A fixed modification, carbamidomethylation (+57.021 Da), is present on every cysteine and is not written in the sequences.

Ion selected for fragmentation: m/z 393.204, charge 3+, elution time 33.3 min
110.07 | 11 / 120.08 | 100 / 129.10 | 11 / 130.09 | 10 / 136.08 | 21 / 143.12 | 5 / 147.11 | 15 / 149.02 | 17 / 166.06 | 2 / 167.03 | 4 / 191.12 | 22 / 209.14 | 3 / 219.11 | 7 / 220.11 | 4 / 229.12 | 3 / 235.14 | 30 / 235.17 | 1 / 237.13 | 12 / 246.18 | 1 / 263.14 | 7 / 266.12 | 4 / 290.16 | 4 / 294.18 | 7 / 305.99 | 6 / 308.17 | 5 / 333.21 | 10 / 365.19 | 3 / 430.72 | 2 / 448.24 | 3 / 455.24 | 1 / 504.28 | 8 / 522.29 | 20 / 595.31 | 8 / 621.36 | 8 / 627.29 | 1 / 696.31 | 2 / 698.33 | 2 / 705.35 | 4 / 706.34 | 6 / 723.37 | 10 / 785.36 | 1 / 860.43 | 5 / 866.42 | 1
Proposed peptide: FAVHQFDSVK
Confidence: 0.99
Elemental formula: C55H80N14O15 | Share of listed intensity explained: 62% | Bond coverage: 8 of 9 | From protein: Glutamyl aminopeptidase (ENPEP, Q07075) | Residues: 289-298
Fragment annotation: [(147.11, "y1"), (246.18, "y2"), (333.21, "y3"), (448.24, "y4"), (595.31, "y5"), (723.37, "y6"), (860.43, "y7"), (430.72, "y7^2"), (219.11, "b2"), (455.24, "b4"), (129.10, "y1-H2O"), (130.09, "y1-NH3"), (705.35, "y6-H2O"), (706.34, "y6-NH3"), (191.12, "a2"), (209.14, "internal VH-CO"), (237.13, "internal VH"), (266.12, "internal HQ"), (308.17, "internal AVH"), (365.19, "internal VHQ"), (110.07, "immonium H"), (120.08, "immonium F")]

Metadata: The sample derives from Homo sapiens. MS/MS fragmentation: HCD.